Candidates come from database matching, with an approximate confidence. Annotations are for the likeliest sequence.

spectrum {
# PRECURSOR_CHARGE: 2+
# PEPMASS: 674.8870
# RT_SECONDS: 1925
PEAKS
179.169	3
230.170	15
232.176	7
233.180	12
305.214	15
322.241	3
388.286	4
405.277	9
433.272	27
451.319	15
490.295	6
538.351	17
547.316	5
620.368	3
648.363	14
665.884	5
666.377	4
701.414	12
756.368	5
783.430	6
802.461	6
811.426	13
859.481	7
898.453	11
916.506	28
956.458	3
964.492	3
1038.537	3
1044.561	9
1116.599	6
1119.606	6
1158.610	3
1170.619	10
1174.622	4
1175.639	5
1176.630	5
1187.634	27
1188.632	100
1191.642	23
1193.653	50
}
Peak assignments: 451.319 is y1, 538.351 is y2, 701.414 is y3, 802.461 is y4, 859.481 is y5, 916.506 is y6, 433.272 is b1, 490.295 is b2, 547.316 is b3, 648.363 is b4, 811.426 is b5, 898.453 is b6, 405.277 is a1, 620.368 is a4, 783.430 is a5, 665.884 is precursor-H2O²⁺, 666.377 is precursor-NH3²⁺, 305.214 is cleaved tag
Peptide candidates:
- [+304.2071]-QGGTYSK[+304.2071]	99%
Precursor mass error: -3.6 ppm; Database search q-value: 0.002; Protein: Fibrinogen gamma chain (FGG, P02679); Location: 376-382; Species: Homo sapiens

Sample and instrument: Taxonomy: Homo sapiens. Proteins were proteolysed with trypsin. MS2 spectra: HCD, acquired on Orbitrap Exploris 480.